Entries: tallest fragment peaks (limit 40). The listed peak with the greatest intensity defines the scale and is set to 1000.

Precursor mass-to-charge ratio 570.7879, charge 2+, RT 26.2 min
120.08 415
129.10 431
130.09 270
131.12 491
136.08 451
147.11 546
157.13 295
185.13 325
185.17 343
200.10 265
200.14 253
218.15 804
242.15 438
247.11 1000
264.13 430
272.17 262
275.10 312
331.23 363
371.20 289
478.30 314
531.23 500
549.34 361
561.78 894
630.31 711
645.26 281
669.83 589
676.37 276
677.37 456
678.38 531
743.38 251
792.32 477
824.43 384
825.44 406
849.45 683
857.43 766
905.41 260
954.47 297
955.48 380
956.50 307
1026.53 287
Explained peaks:
  561.78 parent-H2O++
  218.15 y2+
  849.45 y8+
  147.11 y1+
  678.38 y6+
  136.08 Y immonium
  129.10 y1-H2O+
  264.13 a2+
  120.08 F immonium
  331.23 y3+
  549.34 y5+
  185.13 int. LA
  478.30 y4+
  275.10 b2-NH3+
  157.13 int. LA-CO
  645.26 b6-H2O+
  130.09 y1-NH3+
  905.41 b8-H2O+
  200.14 y2-H2O+
Putative peptide: QYGNEAFLAK
Match probability: 99%
Theoretical neutral mass: 1139.5611 Da | Mass error: +0.1 ppm | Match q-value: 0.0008

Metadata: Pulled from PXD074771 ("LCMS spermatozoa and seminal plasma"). The sample under study is from Equus caballus. Sample details: material: seminal plasma. The proteins were cleaved with trypsin. Acquisition details: instrument Q Exactive HF, fragmentation HCD.